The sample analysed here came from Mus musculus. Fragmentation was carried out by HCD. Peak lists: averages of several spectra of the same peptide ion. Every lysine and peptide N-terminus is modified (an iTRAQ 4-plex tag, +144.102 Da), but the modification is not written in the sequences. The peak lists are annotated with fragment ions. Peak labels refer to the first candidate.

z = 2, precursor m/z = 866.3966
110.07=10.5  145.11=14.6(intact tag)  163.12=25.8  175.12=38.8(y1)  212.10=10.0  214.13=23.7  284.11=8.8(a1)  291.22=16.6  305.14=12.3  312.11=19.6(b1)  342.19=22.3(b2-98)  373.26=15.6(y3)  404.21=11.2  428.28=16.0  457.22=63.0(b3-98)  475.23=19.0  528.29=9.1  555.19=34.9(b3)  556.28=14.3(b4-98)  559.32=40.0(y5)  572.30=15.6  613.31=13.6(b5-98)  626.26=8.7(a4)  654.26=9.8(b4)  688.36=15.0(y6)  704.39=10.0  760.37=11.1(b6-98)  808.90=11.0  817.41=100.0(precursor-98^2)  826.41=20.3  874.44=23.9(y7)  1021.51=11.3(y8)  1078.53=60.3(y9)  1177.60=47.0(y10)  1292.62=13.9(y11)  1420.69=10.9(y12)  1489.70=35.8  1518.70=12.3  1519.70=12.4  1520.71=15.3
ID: S[+79.9663]QDVGFWEGEVVR
Confidence in the match: very strong, 99%
PTMs: phosphorylation on S1
Molecular formula: C71[13C]3H111N19[15N]O26P
Bond coverage: 10 of 12
Protein's organism: Mus musculus